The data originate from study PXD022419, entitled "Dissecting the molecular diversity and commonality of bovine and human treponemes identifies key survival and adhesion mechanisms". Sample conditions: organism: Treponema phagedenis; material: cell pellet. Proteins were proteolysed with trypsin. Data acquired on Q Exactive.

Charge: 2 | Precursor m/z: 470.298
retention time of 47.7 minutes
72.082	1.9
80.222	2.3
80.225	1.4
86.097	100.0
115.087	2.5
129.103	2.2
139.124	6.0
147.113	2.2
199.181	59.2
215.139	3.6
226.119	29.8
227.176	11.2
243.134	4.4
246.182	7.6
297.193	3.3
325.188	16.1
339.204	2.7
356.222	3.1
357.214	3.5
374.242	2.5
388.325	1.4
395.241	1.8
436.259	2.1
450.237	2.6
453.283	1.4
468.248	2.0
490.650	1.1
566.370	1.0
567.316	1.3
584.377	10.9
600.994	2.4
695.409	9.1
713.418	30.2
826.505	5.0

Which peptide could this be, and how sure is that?
1. LIELPQVK (99%)

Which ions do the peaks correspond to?
147.113 y1, 246.182 y2, 374.242 y3, 584.377 y5, 713.418 y6, 357.214 y6(2+), 826.505 y7, 227.176 b2, 356.222 b3, 129.103 y1-18, 453.283 y4-18, 695.409 y6-18, 199.181 a2, 215.139 IE-28 internal, 226.119 PQ internal, 243.134 IE internal, 325.188 PQV internal, 339.204 LPQ internal, 468.248 ELPQ internal, 72.082 V immonium, 86.097 L/I immonium

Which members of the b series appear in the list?
b2 and b3.

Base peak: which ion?
The ion L/I immonium gives the peak at m/z 86.097; it corresponds to the immonium ion of leucine or isoleucine.

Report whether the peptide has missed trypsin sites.
There are none.